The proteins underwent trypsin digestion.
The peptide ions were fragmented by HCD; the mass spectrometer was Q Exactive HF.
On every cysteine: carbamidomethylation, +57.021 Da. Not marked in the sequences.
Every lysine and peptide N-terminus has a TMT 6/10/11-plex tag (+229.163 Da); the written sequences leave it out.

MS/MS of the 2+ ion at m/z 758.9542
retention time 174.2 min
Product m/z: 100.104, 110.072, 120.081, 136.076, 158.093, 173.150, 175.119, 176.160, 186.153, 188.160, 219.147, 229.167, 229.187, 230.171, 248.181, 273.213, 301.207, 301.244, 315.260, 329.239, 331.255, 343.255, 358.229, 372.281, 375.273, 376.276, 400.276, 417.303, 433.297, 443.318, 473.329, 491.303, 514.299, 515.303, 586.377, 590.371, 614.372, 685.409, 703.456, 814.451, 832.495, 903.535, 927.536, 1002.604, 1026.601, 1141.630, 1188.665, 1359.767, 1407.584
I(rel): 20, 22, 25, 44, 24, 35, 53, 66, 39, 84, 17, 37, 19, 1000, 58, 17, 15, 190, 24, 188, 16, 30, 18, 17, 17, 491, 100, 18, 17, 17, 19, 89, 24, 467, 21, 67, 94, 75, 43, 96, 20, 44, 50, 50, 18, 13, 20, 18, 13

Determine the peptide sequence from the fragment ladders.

Converting the precursor at m/z 758.9542 (2+) to neutral mass gives 1515.894 Da.

y series, C-terminal residue first, counted from water plus a proton (19.018):
y1 376.276: +357.258 = K(+229.16)
y2 491.303: +115.027 = D
y3 590.371: +99.068 = V
y4 703.456: +113.085 = L/I
y5 832.495: +129.039 = E
y6 903.535: +71.040 = A
y7 1002.604: +99.069 = V
y? 1188.665: +186.061 = a gap that may be W, or A + D, or E + G (this step gives no order)
Remainder from the last y ion to MH+: 328.24 = V with the terminal +229.16

The b series is read from the N-terminus and starts from a proton (1.007):
b1 329.239: +328.232 = V with the terminal +229.16
b2 400.276: +71.037 = A
b3 515.303: +115.027 = D
b4 614.372: +99.069 = V
b5 685.409: +71.037 = A
b6 814.451: +129.042 = E
b7 927.536: +113.085 = L/I
b8 1026.601: +99.065 = V
b9 1141.630: +115.029 = D
(MH+ - H2O) less the final b ion: 357.26 = K(+229.16)

Record: peptide VADVAELVDK, matched; mass 1515.891 Da, calculated. Caveat: nothing in these steps tells L from I.

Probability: 99%
Assignments:
m/z 376.276: y1
m/z 491.303: y2
m/z 590.371: y3
m/z 703.456: y4
m/z 832.495: y5
m/z 903.535: y6
m/z 1002.604: y7
m/z 1188.665: y9
m/z 329.239: b1
m/z 400.276: b2
m/z 515.303: b3
m/z 614.372: b4
m/z 685.409: b5
m/z 814.451: b6
m/z 927.536: b7
m/z 1026.601: b8
m/z 1141.630: b9
m/z 301.244: a1
m/z 372.281: a2
m/z 586.377: a4
m/z 230.171: intact tag